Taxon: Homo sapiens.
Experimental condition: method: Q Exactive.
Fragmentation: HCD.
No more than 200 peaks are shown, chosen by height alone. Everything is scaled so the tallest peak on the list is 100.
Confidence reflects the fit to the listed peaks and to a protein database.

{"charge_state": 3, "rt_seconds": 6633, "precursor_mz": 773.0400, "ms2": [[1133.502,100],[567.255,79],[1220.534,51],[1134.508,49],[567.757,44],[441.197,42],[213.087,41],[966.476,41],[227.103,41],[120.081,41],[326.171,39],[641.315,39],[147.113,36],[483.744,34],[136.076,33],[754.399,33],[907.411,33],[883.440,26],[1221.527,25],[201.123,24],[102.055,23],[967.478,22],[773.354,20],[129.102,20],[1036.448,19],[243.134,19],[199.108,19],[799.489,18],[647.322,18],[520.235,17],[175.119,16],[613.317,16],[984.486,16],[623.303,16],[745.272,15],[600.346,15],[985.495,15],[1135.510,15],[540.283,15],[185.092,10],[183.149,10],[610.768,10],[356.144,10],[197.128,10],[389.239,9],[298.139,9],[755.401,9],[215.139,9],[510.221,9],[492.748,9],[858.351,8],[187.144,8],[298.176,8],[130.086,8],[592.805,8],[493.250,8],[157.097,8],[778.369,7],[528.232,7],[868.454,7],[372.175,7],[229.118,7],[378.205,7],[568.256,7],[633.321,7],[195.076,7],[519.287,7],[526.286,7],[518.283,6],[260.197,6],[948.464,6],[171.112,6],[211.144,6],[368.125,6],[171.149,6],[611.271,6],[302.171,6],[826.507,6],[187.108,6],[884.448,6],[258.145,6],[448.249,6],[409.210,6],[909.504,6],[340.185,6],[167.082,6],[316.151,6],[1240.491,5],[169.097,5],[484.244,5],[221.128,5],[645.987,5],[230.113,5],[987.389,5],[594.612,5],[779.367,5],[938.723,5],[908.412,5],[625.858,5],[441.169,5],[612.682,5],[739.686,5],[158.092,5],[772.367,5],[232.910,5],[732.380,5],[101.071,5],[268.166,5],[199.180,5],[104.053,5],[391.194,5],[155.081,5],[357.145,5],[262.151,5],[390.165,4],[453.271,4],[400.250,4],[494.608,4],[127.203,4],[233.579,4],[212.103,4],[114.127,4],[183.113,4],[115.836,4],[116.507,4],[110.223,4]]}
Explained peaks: [(147.113, "y1"), (389.239, "y3"), (518.283, "y4"), (647.322, "y5"), (778.369, "y6"), (907.411, "y7"), (1036.448, "y8"), (1133.502, "y9"), (567.255, "y9++"), (1220.534, "y10"), (610.768, "y10++"), (213.087, "b2"), (326.171, "b3"), (441.197, "b4"), (528.232, "b5"), (641.315, "b6"), (754.399, "b7"), (883.440, "b8"), (984.486, "b9"), (129.102, "y1-H2O"), (130.086, "y1-NH3"), (258.145, "y2-H2O"), (195.076, "b2-H2O"), (510.221, "b5-H2O"), (623.303, "b6-H2O"), (966.476, "b9-H2O"), (185.092, "a2"), (298.176, "a3"), (613.317, "a6"), (183.113, "int SL-H2O"), (187.144, "int TL-CO"), (197.128, "int TL-H2O"), (199.108, "int PE-CO"), (201.123, "int SL"), (215.139, "int TL"), (227.103, "int PE"), (229.118, "int DI"), (243.134, "int LE"), (298.139, "int IDS-H2O"), (302.171, "int TLS"), (316.151, "int IDS"), (356.144, "int PEE"), (372.175, "int EEL"), (745.272, "int PEEMEE"), (102.055, "imm. E"), (104.053, "imm. M"), (357.145, "int PEE isotope"), (567.757, "y9++ isotope"), (568.256, "y9++ 2nd isotope"), (611.271, "y10++ isotope"), (755.401, "b7 isotope"), (779.367, "y6 isotope"), (884.448, "b8 isotope"), (908.412, "y7 isotope"), (967.478, "b9-H2O isotope"), (985.495, "b9 isotope"), (1134.508, "y9 isotope"), (1135.510, "y9 2nd isotope"), (1221.527, "y10 isotope")]
Interpretation: PDIDSLLETLSPEEMEELEK (very strong)
PTMs: none
Elemental formula: C99H161N21O40S
Error: +2.2 ppm
Intensity explained: 69%
Backbone bonds with an ion: 17 of 19
Protein: Leiomodin-1 (LMOD1, P29536)
Position in protein: 15-34
Taxon: Homo sapiens
Measured neutral mass: 2316.098 Da
Stretches of unproven order: P1-D2, L18-E19